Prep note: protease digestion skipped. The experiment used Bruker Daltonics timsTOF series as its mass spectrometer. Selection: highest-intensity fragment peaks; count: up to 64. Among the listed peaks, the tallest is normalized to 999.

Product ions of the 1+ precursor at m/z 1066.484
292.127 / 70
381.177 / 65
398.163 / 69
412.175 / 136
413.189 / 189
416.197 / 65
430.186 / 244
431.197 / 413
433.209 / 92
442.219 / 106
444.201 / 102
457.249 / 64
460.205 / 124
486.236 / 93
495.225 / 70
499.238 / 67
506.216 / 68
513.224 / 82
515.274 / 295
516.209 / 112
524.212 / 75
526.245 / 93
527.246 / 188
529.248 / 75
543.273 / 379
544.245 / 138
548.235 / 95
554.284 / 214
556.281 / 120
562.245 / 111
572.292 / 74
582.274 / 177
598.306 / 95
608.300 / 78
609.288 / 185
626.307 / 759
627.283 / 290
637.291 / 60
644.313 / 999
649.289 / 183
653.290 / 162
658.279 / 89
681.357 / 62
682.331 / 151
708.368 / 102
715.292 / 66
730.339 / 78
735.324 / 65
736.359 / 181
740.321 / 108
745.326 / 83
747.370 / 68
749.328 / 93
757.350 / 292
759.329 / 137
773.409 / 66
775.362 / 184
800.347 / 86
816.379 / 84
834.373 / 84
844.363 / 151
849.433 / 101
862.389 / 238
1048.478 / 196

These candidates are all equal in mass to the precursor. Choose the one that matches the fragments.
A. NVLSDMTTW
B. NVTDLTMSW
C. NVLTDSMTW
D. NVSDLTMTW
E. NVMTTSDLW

B: NVTDLTMSW. Matched b and y ions per candidate: 3 for A, 8 for B, 4 for C, 2 for D and 3 for E.

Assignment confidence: 0.99
Ions assigned:
292.127: y(2)
412.175: b(4)-H2O
430.186: b(4)
433.209: int LTMS
515.274: a(5)
524.212: y(4)
526.245: b(5)-NH3
543.273: b(5)
626.307: b(6)-H2O
627.283: b(6)-NH3
637.291: y(5)
644.313: b(6)
747.370: a(7)
757.350: b(7)-H2O
775.362: b(7)
844.363: b(8)-H2O
862.389: b(8)
1048.478: precursor-H2O